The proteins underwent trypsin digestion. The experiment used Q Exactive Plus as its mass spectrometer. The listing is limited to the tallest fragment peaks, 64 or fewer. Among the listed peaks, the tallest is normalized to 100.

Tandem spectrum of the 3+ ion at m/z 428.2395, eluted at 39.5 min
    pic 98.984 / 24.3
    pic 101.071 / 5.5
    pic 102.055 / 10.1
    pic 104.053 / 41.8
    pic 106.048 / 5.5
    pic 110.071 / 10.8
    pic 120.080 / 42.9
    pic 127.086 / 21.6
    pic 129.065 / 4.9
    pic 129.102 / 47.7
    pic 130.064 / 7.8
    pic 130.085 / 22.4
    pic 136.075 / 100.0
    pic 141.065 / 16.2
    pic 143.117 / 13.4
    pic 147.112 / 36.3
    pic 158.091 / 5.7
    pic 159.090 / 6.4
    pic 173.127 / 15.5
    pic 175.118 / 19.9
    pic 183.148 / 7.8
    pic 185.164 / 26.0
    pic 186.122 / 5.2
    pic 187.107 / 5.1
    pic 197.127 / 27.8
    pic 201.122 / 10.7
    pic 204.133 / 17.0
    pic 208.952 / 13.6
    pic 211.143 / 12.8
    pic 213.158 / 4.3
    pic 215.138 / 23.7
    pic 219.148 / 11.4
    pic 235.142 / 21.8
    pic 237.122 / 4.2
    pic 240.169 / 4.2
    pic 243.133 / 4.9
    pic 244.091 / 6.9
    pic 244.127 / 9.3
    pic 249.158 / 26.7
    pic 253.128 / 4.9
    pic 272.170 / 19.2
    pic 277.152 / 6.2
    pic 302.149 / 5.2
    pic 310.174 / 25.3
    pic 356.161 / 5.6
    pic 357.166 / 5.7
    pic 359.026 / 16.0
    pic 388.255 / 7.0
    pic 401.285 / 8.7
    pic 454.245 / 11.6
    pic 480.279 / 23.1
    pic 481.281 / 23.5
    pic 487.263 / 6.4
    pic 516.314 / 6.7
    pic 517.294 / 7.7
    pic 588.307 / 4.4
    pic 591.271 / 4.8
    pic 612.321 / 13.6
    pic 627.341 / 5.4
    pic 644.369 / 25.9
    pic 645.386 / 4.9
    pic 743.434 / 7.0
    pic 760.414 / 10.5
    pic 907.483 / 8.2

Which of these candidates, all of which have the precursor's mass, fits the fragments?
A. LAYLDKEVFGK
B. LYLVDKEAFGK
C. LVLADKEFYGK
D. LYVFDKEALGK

LYVFDKEALGK, labeled D.

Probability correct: 99%
Annotation: 102.055 = E immonium, 120.080 = F immonium, 129.102 = y1-H2O, 130.085 = y1-NH3, 136.075 = Y immonium, 147.112 = y1, 186.122 = y2-H2O, 187.107 = y2-NH3, 204.133 = y2, 249.158 = a2, 277.152 = b2, 388.255 = y4, 454.245 = y8++, 517.294 = y5, 645.386 = y6, 760.414 = y7, 907.483 = y8